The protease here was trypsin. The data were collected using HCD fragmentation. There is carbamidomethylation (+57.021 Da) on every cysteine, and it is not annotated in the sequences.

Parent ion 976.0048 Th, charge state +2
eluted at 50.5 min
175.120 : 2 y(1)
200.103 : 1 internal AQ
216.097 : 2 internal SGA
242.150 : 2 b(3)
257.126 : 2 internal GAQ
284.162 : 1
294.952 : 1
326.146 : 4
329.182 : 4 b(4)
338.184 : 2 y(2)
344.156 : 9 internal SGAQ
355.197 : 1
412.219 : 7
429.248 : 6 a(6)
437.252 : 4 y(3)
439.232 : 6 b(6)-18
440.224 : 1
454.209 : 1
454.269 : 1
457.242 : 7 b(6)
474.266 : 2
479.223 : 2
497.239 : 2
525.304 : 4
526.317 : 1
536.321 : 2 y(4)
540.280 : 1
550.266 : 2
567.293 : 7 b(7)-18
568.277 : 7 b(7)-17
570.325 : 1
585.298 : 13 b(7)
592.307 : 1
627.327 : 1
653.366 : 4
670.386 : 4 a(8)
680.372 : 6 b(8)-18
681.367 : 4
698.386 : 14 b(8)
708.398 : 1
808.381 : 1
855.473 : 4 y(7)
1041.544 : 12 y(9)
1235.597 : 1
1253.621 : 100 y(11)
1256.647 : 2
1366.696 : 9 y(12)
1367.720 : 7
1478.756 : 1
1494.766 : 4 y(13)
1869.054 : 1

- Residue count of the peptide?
  19 residues in total.

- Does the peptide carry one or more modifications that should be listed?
  Nope.

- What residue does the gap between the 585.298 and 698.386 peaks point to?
  The difference is 113.088, which corresponds to leucine or isoleucine (L/I), residue mass 113.084.

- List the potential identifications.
  AGLSGAQIPDGEFTAVVYR (99%)